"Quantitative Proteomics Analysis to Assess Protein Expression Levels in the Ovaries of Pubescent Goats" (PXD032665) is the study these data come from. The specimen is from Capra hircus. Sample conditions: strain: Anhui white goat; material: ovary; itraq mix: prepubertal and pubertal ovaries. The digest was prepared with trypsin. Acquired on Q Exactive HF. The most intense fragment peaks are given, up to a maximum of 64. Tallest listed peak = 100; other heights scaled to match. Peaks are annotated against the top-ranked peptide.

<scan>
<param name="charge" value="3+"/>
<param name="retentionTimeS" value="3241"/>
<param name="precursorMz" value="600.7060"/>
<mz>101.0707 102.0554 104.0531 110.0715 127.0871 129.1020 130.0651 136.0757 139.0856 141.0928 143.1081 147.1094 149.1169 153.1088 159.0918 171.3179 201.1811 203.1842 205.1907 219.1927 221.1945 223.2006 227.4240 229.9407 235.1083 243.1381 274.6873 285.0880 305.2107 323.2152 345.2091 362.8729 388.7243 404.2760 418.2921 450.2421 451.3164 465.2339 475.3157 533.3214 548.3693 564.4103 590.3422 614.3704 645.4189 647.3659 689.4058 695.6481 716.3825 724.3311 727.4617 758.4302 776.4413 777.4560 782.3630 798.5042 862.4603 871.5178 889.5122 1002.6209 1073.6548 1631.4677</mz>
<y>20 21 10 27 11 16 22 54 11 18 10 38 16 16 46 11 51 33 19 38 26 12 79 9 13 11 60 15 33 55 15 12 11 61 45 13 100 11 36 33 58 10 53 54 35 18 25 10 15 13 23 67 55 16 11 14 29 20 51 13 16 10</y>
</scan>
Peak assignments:
ion	m/z
y1 +K[iTRAQ8plex]	451.3164
y2 +Y	614.3704
y3 +L	727.4617
y4 +A	798.5042
b1 +[iTRAQ8plex]-V	404.2760
b2 +A	475.3157
b3 +D	590.3422
b4 +V	689.4058
b5 +S	776.4413
b6 +L	889.5122
b7 +L	1002.6209
b8 +A	1073.6548
b5-H2O	758.4302
b6-H2O	871.5178
immonium Y	136.0757
cleaved tag	305.2107
Putative IDs:
1) [iTRAQ8plex]-VADVSLLALYK[iTRAQ8plex]	0.99
Modifications: an iTRAQ 8-plex tag on the N-terminus and an iTRAQ 8-plex tag on K11
Formula: C70[13C]14H142N18[15N]2O22
Share of listed intensity explained: 38%
Backbone bonds with an ion: 10 of 10
Protein match: Small ribosomal subunit protein uS12 (RPS23, G1DFV9)
Location: 125-135
Measured neutral mass: 1799.096 Da
Stretches of unproven order: none